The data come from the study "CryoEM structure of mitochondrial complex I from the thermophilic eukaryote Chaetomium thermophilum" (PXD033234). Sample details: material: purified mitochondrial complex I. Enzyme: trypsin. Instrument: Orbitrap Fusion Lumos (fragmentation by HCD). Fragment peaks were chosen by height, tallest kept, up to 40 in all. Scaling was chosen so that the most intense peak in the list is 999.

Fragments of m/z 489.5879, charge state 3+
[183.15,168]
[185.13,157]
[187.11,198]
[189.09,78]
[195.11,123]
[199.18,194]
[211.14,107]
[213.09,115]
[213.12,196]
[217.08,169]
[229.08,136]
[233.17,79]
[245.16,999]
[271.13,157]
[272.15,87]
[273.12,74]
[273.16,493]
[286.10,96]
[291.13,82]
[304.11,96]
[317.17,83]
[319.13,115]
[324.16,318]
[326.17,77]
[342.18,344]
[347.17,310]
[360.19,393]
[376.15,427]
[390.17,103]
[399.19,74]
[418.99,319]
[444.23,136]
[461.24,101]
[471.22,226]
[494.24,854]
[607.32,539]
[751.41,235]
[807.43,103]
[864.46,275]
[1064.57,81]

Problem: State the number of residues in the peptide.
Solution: Residue count: 14.

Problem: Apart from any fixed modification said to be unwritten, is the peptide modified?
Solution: No, none.

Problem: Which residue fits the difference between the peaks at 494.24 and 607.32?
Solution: The spacing of 113.08 matches leucine or isoleucine (L/I), whose residue mass is 113.08.

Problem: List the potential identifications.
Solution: SVSESLGSILFGDR, probability 99%

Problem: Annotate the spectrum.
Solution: 347.17 y3 | 494.24 y4 | 607.32 y5 | 807.43 y7 | 864.46 y8 | 1064.57 y10 | 187.11 b2 | 273.12 y2-17 | 286.10 internal SES-18 | 304.11 internal SES

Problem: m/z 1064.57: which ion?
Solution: m/z: 1064.57 | Ion: y10 | Description: the last 10 residues (SLGSILFGDR), charge 1+

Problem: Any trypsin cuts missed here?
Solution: No.